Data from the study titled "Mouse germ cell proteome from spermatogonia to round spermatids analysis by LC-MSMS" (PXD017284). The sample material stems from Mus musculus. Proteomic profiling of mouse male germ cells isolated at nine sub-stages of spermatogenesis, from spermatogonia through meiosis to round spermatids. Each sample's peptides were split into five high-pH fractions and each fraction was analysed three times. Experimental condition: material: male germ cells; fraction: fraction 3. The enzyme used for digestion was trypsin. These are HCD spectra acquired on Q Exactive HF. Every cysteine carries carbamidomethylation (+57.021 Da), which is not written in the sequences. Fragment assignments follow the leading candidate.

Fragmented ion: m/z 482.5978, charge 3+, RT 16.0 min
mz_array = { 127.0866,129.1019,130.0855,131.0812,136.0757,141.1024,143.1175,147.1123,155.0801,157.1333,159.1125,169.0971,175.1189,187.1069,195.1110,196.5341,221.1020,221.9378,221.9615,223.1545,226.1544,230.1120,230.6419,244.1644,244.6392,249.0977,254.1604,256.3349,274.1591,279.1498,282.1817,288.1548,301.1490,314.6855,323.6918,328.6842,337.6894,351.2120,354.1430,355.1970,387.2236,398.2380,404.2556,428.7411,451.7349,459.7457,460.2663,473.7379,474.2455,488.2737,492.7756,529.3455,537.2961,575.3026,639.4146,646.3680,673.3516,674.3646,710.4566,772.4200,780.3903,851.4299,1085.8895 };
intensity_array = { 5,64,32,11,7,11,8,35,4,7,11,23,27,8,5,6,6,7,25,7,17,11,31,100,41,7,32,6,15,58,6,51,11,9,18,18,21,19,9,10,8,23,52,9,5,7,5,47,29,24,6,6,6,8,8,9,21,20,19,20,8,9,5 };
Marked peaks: 147.11 [y1 +K] | 244.16 [y2 +P] | 187.11 [y3++ +E] | 673.35 [y6 +TQA] | 772.42 [y7 +V] | 254.16 [b2 +RP] | 351.21 [b3 +P] | 488.27 [b4 +H] | 244.64 [b4++] | 575.30 [b5 +S] | 288.15 [b5++] | 674.36 [b6 +V] | 337.69 [b6++] | 387.22 [b7++ +V] | 537.30 [b10++ +TQA] | 129.10 [y1-H2O] | 130.09 [y1-NH3] | 226.15 [y2-H2O] | 355.20 [y3-H2O] | 279.15 [b5-H2O++] | 328.68 [b6-H2O++] | 428.74 [b8-H2O++] | 492.78 [b9-H2O++] | 195.11 [internal-PP] | 230.11 [internal-TQ] | 301.15 [internal-TQA]
Plausible peptides:
#1 RPPHSVVTQAEPK (99%)
Modified residues: none
Elemental formula: C63H104N20O19
Calculated mass: 1444.7787 Da
Error: -4.9 ppm
Share of listed intensity explained: 57%
Bond coverage: 9 of 12
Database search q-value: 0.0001
From protein: Cytoskeleton-associated protein 2 (Ckap2, Q3V1H1)
Protein positions: 373-385
Taxon: Mus musculus